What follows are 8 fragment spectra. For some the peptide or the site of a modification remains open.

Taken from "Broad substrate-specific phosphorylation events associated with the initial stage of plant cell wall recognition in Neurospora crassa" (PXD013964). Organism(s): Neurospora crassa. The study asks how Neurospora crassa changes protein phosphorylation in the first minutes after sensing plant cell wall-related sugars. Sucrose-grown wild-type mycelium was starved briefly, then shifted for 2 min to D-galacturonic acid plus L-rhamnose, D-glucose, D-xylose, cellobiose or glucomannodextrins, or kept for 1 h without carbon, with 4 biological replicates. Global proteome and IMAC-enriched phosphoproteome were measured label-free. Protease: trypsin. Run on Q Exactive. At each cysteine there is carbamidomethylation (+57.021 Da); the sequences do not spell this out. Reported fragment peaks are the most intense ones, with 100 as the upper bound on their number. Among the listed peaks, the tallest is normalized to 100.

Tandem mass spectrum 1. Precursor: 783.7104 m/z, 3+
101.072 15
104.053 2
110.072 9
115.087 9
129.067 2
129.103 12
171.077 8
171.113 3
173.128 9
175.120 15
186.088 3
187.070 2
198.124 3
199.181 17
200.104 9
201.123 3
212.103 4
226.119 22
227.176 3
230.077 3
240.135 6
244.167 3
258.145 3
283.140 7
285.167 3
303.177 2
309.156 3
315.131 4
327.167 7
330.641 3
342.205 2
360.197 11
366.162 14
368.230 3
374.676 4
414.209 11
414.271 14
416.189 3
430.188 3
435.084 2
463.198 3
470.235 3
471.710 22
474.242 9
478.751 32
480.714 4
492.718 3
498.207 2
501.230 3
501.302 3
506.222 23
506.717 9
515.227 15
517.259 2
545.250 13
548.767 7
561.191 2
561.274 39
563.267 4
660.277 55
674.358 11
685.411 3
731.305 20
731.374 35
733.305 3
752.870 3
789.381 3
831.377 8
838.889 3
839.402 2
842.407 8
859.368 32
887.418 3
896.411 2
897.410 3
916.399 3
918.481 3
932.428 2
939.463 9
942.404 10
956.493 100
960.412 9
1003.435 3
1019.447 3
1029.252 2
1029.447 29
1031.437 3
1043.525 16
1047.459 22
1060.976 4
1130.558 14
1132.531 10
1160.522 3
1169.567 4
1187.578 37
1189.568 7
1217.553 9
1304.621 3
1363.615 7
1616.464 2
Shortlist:
* RQEMDAQTSIGSSPQGLSNGQR via the M+2 peak	very strong, 99%
Fragment matches: [(956.49, "y(9)+"), (660.28, "b(5)+"), (561.27, "y(5)+"), (1187.58, "y(12)+"), (731.37, "y(7)+"), (478.75, "y(9)++"), (859.37, "b(7)+"), (1029.45, "b(9)-H2O+"), (1047.46, "b(9)+"), (471.71, "b(8)-H2O++"), (226.12, "internal-PQ"), (731.31, "b(6)+"), (1043.53, "y(10)+"), (515.23, "b(9)-H2O++"), (101.07, "imm. Q"), (175.12, "y(1)+"), (366.16, "b(6)++"), (1130.56, "y(11)+"), (545.25, "b(4)+"), (414.21, "b(3)+"), (360.20, "y(3)+"), (674.36, "y(6)+"), (942.40, "b(8)-H2O+"), (474.24, "y(4)+"), (939.46, "y(9)-NH3+"), (960.41, "b(8)+"), (173.13, "internal-SI-CO"), (1217.55, "b(11)+"), (200.10, "internal-AQ"), (831.38, "a(7)+"), (842.41, "y(8)-NH3+"), (283.14, "internal-PQG"), (1189.57, "a(11)+"), (240.14, "internal-SIG-H2O"), (480.71, "b(8)++"), (315.13, "internal-DAQ"), (1169.57, "y(12)-H2O+"), (285.17, "b(2)+"), (201.12, "internal-SI"), (1160.52, "b(10)+"), (470.24, "y(9)-NH3++"), (186.09, "internal-QG"), (198.12, "internal-PQ-CO"), (258.15, "internal-SIG"), (171.11, "internal-IG"), (330.64, "b(5)++"), (430.19, "b(7)++"), (932.43, "a(8)+"), (517.26, "a(4)+"), (104.05, "imm. M"), (187.07, "internal-DA"), (303.18, "y(2)+")]

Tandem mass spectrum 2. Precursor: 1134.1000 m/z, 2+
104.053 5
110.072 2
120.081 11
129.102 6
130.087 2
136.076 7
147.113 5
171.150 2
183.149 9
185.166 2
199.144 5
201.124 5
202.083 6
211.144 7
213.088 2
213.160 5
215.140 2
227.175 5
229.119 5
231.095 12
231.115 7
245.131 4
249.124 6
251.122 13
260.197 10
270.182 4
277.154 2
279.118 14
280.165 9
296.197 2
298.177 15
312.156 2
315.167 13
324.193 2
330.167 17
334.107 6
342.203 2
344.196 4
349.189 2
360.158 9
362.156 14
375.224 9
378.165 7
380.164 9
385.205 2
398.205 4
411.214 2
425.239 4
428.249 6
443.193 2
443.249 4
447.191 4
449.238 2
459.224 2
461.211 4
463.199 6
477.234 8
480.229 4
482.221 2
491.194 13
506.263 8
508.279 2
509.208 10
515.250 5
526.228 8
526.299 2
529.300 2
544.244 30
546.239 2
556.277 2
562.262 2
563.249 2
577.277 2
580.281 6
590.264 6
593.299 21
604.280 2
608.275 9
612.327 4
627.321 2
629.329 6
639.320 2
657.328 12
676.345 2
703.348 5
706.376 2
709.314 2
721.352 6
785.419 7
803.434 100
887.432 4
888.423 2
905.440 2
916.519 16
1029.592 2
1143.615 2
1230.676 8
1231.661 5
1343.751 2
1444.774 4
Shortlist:
* MFTEVLTTISN[Deamidated]IIPLSMDLK	weak, 45%
* MFTEVLTTISNIIPLSMDLK via the M+1 peak	weak, 45%
Fragment matches (top candidate): [(803.43, "y(7)+"), (544.24, "internal-PLSMD"), (593.30, "y(5)+"), (330.17, "internal-TEV"), (916.52, "y(8)+"), (298.18, "internal-PLS"), (279.12, "b(2)+"), (362.16, "b(3)-H2O+"), (251.12, "a(2)+"), (491.19, "b(4)-H2O+"), (657.33, "internal-PLSMDL"), (120.08, "imm. F"), (260.20, "y(2)+"), (509.21, "b(4)+"), (360.16, "internal-MDL"), (380.16, "b(3)+"), (608.28, "b(5)+"), (280.17, "internal-PLS-H2O"), (375.22, "y(3)+"), (183.15, "internal-IP-CO"), (477.23, "internal-FTEV"), (506.26, "y(4)+"), (211.14, "internal-IP"), (378.17, "internal-FTE"), (785.42, "y(7)-H2O+"), (231.12, "internal-FT-H2O"), (334.11, "internal-SMD"), (129.10, "y(1)-H2O+"), (580.28, "a(5)+"), (721.35, "b(6)+"), (249.12, "internal-FT"), (590.26, "b(5)-H2O+"), (703.35, "b(6)-H2O+"), (147.11, "y(1)+"), (213.16, "internal-VL"), (227.18, "internal-II"), (104.05, "imm. M"), (201.12, "internal-IS"), (229.12, "internal-EV"), (1231.66, "y(11)+"), (447.19, "internal-LSMD"), (443.25, "internal-TEVL"), (312.16, "internal-TEV-H2O"), (706.38, "y(6)+"), (905.44, "b(8)-H2O+"), (130.09, "y(1)-NH3+"), (342.20, "internal-EVL"), (215.14, "internal-LT"), (1029.59, "y(9)+"), (324.19, "internal-EVL-H2O"), (185.17, "internal-VL-CO")]

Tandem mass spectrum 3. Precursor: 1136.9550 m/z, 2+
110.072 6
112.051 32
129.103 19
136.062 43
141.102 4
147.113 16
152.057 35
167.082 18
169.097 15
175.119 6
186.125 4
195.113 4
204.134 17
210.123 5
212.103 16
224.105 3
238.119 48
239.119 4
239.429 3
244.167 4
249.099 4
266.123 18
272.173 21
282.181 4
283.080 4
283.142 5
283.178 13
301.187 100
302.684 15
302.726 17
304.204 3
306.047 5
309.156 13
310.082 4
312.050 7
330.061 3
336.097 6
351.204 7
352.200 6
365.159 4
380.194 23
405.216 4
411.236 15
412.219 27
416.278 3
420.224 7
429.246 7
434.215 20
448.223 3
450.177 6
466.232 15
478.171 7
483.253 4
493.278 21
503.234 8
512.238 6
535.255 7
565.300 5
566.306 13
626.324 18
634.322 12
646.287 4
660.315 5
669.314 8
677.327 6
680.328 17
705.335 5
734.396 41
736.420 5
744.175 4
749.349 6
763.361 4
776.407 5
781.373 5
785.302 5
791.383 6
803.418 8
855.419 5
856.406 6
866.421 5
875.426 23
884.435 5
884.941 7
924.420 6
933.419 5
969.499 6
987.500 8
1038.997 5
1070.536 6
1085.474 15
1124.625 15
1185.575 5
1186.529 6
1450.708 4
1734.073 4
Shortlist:
* AAS[Phospho]PALS[Phospho]DVDTPSS[Phospho]PAHQPGK	strong, 85%
* AAS[Phospho]PALSDVDT[Phospho]PSS[Phospho]PAHQPGK	very weak, 10%
Fragment matches (top candidate): [(301.19, "y(3)+"), (734.40, "y(7)+"), (412.22, "y(4)-NH3+"), (380.19, "b(5)-H3PO4+"), (493.28, "b(6)-H3PO4+"), (434.22, "internal-PAHQ"), (129.10, "y(1)-H2O+"), (204.13, "y(2)+"), (212.10, "b(3)-H3PO4+"), (147.11, "y(1)+"), (411.24, "y(4)-H2O+"), (1085.47, "y(10)+"), (309.16, "b(4)-H3PO4+"), (566.31, "y(5)+"), (283.18, "y(3)-H2O+"), (987.50, "y(10)-H3PO4+"), (803.42, "y(8)-H3PO4+"), (478.17, "b(5)+"), (429.25, "y(4)+"), (110.07, "imm. H"), (336.10, "internal-AS[Phospho]P"), (1186.53, "y(11)+"), (450.18, "a(5)+"), (283.14, "internal-QPG"), (933.42, "y(18)-H3PO4++"), (310.08, "b(3)+"), (186.13, "y(2)-H2O+"), (282.18, "internal-PAL")]

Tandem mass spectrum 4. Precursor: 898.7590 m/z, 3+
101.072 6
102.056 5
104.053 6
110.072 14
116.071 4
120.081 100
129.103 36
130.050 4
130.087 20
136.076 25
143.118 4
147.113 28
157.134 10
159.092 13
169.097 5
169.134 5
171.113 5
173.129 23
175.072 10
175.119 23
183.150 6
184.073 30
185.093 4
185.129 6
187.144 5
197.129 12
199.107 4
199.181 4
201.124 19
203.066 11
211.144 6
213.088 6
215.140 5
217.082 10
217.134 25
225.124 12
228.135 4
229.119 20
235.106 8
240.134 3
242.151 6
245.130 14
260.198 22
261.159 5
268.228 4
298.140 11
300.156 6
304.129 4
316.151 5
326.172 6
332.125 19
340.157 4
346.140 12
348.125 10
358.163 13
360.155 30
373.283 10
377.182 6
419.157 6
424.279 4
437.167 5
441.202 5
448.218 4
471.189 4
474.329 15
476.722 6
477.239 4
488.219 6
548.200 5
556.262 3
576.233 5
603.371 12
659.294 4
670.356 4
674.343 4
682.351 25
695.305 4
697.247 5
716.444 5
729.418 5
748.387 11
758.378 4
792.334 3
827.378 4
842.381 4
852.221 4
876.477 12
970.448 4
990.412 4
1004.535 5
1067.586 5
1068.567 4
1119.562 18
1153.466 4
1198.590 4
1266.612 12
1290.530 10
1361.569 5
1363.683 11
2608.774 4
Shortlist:
* DSFSEM[Oxidation]LDSISTPFDQCIETLLK via the M+2 peak	very strong, 99%
Fragment matches: [(120.08, "imm. F"), (129.10, "y(1)-H2O+"), (360.16, "internal-PFD"), (147.11, "y(1)+"), (682.35, "y(11)++"), (260.20, "y(2)+"), (130.09, "y(1)-NH3+"), (332.13, "b(3)-H2O+"), (1119.56, "y(9)+"), (474.33, "y(4)+"), (603.37, "y(5)+"), (876.48, "y(7)+"), (298.14, "internal-LDS-H2O"), (1363.68, "y(11)+"), (203.07, "b(2)+"), (373.28, "y(3)+"), (175.07, "a(2)+"), (419.16, "b(4)-H2O+"), (104.05, "imm. M"), (101.07, "imm. Q"), (548.20, "b(5)-H2O+"), (1004.54, "y(8)+"), (187.14, "y(3)++"), (316.15, "internal-LDS"), (102.06, "imm. E"), (716.44, "y(6)+"), (437.17, "b(4)+")]

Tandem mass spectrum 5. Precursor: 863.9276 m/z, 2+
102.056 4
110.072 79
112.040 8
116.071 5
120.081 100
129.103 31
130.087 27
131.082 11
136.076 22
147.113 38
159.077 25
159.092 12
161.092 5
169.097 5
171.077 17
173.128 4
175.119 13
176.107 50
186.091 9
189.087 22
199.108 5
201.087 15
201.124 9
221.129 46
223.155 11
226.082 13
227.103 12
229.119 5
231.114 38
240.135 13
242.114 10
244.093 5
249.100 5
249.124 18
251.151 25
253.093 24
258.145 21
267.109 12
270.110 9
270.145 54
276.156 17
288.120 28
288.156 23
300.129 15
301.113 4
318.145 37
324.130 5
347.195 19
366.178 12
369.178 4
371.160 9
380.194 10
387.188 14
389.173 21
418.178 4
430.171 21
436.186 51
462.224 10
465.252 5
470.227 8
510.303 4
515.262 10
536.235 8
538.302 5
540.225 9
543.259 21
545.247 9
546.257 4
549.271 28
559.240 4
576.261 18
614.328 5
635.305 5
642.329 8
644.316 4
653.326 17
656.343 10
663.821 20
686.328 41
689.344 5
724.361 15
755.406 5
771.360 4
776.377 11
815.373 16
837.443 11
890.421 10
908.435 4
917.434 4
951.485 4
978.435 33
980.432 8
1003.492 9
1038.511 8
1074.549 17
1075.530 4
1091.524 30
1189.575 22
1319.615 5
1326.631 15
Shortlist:
* TSVLHDALNSINN[Deamidated]AEK	strong, 95%
Fragment matches: [(110.07, "imm. H"), (270.15, "b(3)-H2O+"), (147.11, "y(1)+"), (129.10, "y(1)-H2O+"), (130.09, "y(1)-NH3+"), (288.16, "b(3)+"), (1189.58, "y(11)+"), (189.09, "b(2)+"), (258.15, "y(2)-H2O+"), (663.82, "y(12)++"), (347.20, "y(3)+"), (576.26, "y(5)+"), (276.16, "y(2)+"), (171.08, "b(2)-H2O+"), (653.33, "b(6)+"), (1074.55, "y(10)+"), (724.36, "b(7)+"), (1326.63, "y(12)+"), (366.18, "internal-LHD"), (776.38, "y(7)+"), (837.44, "b(8)+"), (890.42, "y(8)+"), (462.22, "y(4)+"), (1003.49, "y(9)+"), (1038.51, "b(10)+"), (635.31, "b(6)-H2O+"), (324.13, "internal-HDA"), (161.09, "a(2)+"), (538.30, "b(5)+"), (689.34, "y(6)+"), (301.11, "internal-NN[Deamidated]A"), (951.49, "b(9)+"), (102.06, "imm. E"), (510.30, "a(5)+"), (559.24, "y(5)-NH3+")]

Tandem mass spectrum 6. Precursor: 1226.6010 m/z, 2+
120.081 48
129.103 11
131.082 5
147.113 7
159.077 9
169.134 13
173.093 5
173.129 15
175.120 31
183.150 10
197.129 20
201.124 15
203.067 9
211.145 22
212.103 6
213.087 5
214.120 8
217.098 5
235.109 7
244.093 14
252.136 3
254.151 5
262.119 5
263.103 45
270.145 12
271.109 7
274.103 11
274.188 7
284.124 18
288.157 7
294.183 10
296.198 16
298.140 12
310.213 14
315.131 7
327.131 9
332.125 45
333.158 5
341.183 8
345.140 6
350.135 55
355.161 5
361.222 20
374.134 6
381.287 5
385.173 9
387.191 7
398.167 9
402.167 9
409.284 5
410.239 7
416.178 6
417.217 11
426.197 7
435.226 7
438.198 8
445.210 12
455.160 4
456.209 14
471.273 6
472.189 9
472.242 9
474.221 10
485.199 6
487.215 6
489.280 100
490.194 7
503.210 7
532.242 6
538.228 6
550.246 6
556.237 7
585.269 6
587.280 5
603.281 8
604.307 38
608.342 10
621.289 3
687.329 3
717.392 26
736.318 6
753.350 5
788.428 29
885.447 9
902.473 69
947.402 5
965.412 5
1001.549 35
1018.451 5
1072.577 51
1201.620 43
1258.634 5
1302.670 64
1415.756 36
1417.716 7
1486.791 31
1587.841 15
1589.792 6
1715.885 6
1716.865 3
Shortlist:
* FDSLSADQTALTEAVNALDQSVR via the M+1 peak	very strong, 99%
Fragment matches: [(489.28, "y(4)+"), (902.47, "y(8)+"), (1302.67, "y(12)+"), (350.14, "b(3)+"), (1072.58, "y(10)+"), (120.08, "imm. F"), (332.13, "b(3)-H2O+"), (263.10, "b(2)+"), (1201.62, "y(11)+"), (604.31, "y(5)+"), (1415.76, "y(13)+"), (1001.55, "y(9)+"), (1486.79, "y(14)+"), (175.12, "y(1)+"), (788.43, "y(7)+"), (717.39, "y(6)+"), (361.22, "y(3)+"), (1587.84, "y(15)+"), (201.12, "internal-SL"), (173.13, "internal-SL-CO"), (244.09, "internal-DQ"), (445.21, "b(4)-H2O+"), (270.15, "internal-SLS-H2O"), (274.10, "internal-SAD"), (203.07, "internal-DS"), (159.08, "internal-SA"), (327.13, "internal-DQT-H2O"), (885.45, "y(8)-NH3+"), (603.28, "b(6)-H2O+"), (214.12, "internal-VN"), (288.16, "internal-SLS"), (235.11, "a(2)+"), (387.19, "internal-LSAD"), (315.13, "internal-ADQ"), (274.19, "y(2)+"), (532.24, "b(5)-H2O+"), (416.18, "internal-ADQT"), (345.14, "internal-DQT"), (471.27, "y(4)-H2O+"), (736.32, "b(7)+"), (1715.89, "y(16)+"), (173.09, "internal-TA"), (587.28, "y(5)-NH3+"), (1018.45, "b(10)-H2O+"), (131.08, "internal-SA-CO"), (621.29, "b(6)+")]

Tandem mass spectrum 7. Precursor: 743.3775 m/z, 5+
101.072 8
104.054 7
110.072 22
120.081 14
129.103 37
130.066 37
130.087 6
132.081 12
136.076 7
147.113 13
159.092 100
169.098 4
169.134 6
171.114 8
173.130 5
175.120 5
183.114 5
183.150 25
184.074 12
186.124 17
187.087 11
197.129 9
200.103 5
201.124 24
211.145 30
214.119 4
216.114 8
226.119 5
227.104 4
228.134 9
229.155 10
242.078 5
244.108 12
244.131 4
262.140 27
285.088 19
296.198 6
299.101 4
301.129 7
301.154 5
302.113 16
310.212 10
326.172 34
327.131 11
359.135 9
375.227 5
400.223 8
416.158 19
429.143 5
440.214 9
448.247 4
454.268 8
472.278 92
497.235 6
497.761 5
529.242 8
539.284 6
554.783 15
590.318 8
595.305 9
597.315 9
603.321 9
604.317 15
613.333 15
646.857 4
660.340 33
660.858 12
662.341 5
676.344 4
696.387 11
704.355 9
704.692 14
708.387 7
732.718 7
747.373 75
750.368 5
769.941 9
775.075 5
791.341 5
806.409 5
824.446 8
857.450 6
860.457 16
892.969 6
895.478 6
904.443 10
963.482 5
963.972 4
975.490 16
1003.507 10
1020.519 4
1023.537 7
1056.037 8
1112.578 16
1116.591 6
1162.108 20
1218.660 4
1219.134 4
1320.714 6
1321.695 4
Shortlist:
* GKDVNVPFHNVLPMVHPNDLVIGGWDISGMPLDK via the M+2 peak	very strong, 99%
Fragment matches: [(159.09, "imm. W"), (472.28, "y(4)+"), (747.37, "y(7)+"), (129.10, "y(1)-H2O+"), (326.17, "internal-PLD"), (660.34, "y(6)+"), (211.15, "internal-LP"), (262.14, "y(2)+"), (183.15, "internal-LP-CO"), (201.12, "internal-IS"), (110.07, "imm. H"), (1162.11, "b(21)++"), (416.16, "internal-GGWD"), (186.12, "b(2)+"), (302.11, "internal-WD"), (1112.58, "b(20)++"), (975.49, "y(9)+"), (860.46, "y(8)+"), (604.32, "b(11)++"), (613.33, "b(6)+"), (554.78, "b(10)++"), (120.08, "imm. F"), (704.69, "b(19)+++ M+1"), (147.11, "y(1)+"), (244.11, "internal-GW"), (660.86, "b(12)++"), (327.13, "internal-PND"), (310.21, "internal-VLP"), (359.14, "internal-GWD"), (440.21, "internal-PNDL"), (228.13, "internal-IGG"), (595.31, "b(11)-H2O++"), (197.13, "internal-VP"), (603.32, "y(5)+"), (704.36, "b(19)+++"), (171.11, "internal-IG"), (824.45, "b(15)++"), (454.27, "y(4)-H2O+"), (1056.04, "b(19)++"), (400.22, "b(4)+"), (216.11, "internal-GW-CO"), (301.13, "internal-GGW"), (708.39, "internal-PFHNVL"), (104.05, "imm. M"), (130.09, "y(1)-NH3+"), (892.97, "b(16)++"), (497.24, "b(5)-NH3+"), (169.13, "internal-VP-CO"), (857.45, "b(8)+"), (539.28, "internal-PNDLV"), (1320.71, "b(12)+"), (173.13, "internal-IS-CO"), (497.76, "b(9)++"), (301.15, "b(3)+"), (183.11, "internal-IS-H2O"), (775.08, "b(21)+++"), (375.23, "y(3)+"), (244.13, "y(2)-H2O+"), (169.10, "b(2)-NH3+"), (214.12, "internal-VN"), (1218.66, "b(22)++")]

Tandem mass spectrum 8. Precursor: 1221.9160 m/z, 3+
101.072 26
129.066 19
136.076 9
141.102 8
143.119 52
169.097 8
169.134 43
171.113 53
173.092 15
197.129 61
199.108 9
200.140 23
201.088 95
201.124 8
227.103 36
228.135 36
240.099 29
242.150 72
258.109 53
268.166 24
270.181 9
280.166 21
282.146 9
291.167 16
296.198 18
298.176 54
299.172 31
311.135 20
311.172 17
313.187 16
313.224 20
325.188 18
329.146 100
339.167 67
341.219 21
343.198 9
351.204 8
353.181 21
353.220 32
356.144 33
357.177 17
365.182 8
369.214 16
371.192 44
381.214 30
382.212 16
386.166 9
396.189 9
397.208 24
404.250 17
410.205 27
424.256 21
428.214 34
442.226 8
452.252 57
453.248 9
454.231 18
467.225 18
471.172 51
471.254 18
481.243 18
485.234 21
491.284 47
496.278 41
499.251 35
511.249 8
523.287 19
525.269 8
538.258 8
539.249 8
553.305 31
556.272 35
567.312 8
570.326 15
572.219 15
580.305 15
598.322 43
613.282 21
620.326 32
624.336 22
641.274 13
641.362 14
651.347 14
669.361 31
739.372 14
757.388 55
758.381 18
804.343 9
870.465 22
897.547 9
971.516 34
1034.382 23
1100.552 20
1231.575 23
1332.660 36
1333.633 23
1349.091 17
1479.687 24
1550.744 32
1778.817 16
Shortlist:
* GIAEQVAPVTPEEDGLYDDIAFTMETLHESLGSK via the M+1 peak	very strong, 99%
Fragment matches: [(329.15, "internal-AEQ"), (242.15, "b(3)+"), (339.17, "internal-EQV-H2O"), (757.39, "y(7)+"), (298.18, "internal-PVT"), (171.11, "b(2)+"), (143.12, "a(2)+"), (471.17, "internal-PEED"), (491.28, "y(5)+"), (371.19, "b(4)+"), (598.32, "b(6)+"), (1332.66, "y(12)+"), (499.25, "b(5)+"), (428.21, "internal-AEQV"), (971.52, "y(9)+"), (356.14, "internal-PEE"), (620.33, "y(6)+"), (1550.74, "y(14)+"), (299.17, "internal-QVA"), (669.36, "b(7)+"), (101.07, "imm. Q"), (1479.69, "y(13)+"), (268.17, "internal-VAP"), (1231.58, "y(11)+"), (870.47, "y(8)+"), (353.18, "b(4)-H2O+"), (280.17, "internal-PVT-H2O"), (1100.55, "y(10)+"), (311.14, "internal-AEQ-H2O"), (467.23, "internal-LHES"), (481.24, "b(5)-H2O+"), (471.25, "a(5)+"), (357.18, "internal-EQV"), (1349.09, "y(24)++"), (404.25, "y(4)+"), (291.17, "y(3)+"), (369.21, "internal-APVT"), (580.31, "b(6)-H2O+"), (570.33, "a(6)+"), (739.37, "y(7)-H2O+"), (651.35, "b(7)-H2O+"), (641.36, "a(7)+"), (641.27, "internal-PEEDGL"), (343.20, "a(4)+"), (136.08, "imm. Y")]